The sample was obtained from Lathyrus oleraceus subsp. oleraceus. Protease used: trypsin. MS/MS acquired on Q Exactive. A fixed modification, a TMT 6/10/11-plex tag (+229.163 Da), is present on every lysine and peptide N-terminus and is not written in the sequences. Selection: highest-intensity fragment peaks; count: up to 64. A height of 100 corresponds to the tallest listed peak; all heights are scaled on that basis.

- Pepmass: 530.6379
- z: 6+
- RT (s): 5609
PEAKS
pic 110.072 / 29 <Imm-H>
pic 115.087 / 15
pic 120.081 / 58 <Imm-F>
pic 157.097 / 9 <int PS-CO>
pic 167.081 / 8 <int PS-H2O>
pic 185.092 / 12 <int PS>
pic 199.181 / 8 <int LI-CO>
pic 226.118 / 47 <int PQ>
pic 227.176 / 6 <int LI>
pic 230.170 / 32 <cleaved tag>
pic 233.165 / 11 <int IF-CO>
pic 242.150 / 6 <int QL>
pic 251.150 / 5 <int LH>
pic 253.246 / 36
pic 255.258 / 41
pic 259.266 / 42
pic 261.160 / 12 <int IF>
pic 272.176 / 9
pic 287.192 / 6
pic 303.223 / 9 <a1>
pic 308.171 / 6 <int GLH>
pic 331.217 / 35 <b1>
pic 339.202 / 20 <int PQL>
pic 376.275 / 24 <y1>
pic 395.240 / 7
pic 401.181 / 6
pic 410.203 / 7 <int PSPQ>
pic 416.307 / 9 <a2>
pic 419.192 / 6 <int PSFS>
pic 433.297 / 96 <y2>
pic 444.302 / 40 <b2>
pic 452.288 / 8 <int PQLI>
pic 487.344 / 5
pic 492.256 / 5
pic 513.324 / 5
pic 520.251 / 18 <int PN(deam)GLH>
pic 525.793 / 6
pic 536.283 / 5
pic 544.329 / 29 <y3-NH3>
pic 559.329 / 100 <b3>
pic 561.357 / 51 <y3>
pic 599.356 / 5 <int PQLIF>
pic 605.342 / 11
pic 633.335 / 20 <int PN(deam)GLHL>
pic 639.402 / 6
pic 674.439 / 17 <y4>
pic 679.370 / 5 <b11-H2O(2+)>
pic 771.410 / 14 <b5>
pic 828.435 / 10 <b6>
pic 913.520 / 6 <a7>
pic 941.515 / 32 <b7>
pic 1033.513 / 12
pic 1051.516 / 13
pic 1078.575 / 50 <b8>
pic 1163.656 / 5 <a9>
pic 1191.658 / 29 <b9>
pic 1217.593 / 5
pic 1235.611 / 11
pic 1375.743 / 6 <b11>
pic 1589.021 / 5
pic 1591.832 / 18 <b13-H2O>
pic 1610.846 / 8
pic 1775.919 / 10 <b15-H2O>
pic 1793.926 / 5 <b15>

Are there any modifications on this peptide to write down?
Yes; deamidation on N5.

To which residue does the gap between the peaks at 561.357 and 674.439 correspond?
gap=113.082; residue=leucine or isoleucine (L/I); residue mass=113.084

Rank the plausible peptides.
#1 TIDPN(deam)GLHLPSFSPSPQLIFIIQGK, probability 98%

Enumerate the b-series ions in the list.
b1, b2, b3, b5, b6, b7, b8, b9, b11 and b15.

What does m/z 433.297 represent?
Ion: y2. m/z: 433.297. Corresponds to the last 2 residues (GK), charge 1+.

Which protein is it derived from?
Legumin J (LEGJ, P05692, Pisum sativum), residues 75 to 99 (shared; other genes: 3).

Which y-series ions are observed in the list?
y1, y2, y3 and y4.